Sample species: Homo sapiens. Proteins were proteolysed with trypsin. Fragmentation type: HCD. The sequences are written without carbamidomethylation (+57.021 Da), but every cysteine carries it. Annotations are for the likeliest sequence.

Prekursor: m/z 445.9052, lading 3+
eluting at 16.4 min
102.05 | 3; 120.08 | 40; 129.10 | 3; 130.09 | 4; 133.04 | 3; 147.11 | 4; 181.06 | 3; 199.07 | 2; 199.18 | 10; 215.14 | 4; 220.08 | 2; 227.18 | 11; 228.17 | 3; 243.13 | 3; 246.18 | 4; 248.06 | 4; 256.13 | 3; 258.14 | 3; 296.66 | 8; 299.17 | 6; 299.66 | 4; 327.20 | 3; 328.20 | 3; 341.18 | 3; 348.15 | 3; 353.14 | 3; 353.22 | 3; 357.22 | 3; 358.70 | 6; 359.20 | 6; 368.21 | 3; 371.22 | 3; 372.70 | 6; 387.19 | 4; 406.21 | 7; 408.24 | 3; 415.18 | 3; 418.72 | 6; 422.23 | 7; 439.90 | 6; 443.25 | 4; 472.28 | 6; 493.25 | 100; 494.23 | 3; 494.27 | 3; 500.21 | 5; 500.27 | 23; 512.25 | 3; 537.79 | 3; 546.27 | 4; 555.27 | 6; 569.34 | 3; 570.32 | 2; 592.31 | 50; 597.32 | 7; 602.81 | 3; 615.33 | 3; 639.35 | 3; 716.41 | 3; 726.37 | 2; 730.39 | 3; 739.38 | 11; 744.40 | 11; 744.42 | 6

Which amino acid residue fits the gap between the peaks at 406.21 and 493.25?
The distance between the peaks is 87.04, which fits the residue mass of serine (S), 87.03.

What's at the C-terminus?
Lysine [K].

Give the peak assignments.
120.08 is Imm-F | 129.10 is y_1-H2O+ | 130.09 is y_1-NH3+ | 147.11 is y_1+ | 199.18 is a_2+ | 227.18 is b_2+ | 243.13 is internal LE | 246.18 is y_2+ | 296.66 is y_5++ | 387.19 is internal LESG | 406.21 is y_3+ | 418.72 is y_7++ | 439.90 is precursor-H2O+++ | 443.25 is b_4+ | 472.28 is a_5+ | 493.25 is y_4+ | 500.27 is b_5+ | 546.27 is y_10-H2O++ | 555.27 is y_10++ | 592.31 is y_5+ | 597.32 is b_6+ | 602.81 is y_11-H2O++ | 739.38 is y_6+ | 744.40 is b_7+

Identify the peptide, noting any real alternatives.
ILESGPFVSCVK
Reliability: almost certain, 99%

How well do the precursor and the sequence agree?
With a calculated m/z of 445.9041, the error comes to +2.5 ppm.